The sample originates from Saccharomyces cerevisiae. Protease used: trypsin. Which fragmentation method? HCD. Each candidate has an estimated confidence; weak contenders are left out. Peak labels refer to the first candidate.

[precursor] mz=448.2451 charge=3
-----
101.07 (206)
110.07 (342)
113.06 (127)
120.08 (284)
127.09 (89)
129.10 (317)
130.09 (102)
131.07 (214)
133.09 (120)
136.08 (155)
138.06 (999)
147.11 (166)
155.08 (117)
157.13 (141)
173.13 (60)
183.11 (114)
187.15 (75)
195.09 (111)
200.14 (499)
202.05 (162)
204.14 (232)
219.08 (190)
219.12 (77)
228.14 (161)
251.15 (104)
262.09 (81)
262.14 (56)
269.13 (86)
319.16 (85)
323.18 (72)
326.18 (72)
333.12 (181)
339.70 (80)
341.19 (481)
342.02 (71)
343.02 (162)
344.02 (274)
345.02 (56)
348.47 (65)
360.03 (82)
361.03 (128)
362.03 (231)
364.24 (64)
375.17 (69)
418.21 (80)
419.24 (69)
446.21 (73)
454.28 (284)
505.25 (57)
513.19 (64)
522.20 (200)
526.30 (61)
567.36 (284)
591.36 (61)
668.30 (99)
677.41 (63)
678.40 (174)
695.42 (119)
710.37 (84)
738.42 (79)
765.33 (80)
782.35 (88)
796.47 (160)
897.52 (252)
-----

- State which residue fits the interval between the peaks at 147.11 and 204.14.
  The peaks are 57.03 apart, matching glycine (G) with residue mass 57.02.

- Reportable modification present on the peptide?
  Yes, as follows: oxidation on M2.

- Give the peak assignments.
  y(1) at 147.11, y(2) at 204.14, y(3) at 341.19, y(4) at 454.28, y(5) at 567.36, y(6) at 695.42, y(7) at 796.47, y(8) at 897.52, b(2) at 219.08, b(3) at 333.12, b(4) at 446.21, y(1)-H2O at 129.10, y(1)-NH3 at 130.09, y(3)-H2O at 323.18, y(6)-NH3 at 678.40, y(6)-NH3++ at 339.70, b(2)-CH4SO at 155.08, b(3)-CH4SO at 269.13, internal-LLH at 364.24, internal-M(ox)NI at 375.17, imm Q at 101.07, imm H at 110.07

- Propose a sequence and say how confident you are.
  AM(ox)NITTQLLHGK
Reliability: 0.99
Alternatives: -

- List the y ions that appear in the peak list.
  y1, y2, y3, y4, y5, y6, y7 and y8.

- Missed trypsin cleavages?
  None present.

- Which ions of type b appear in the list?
  b2, b3 and b4.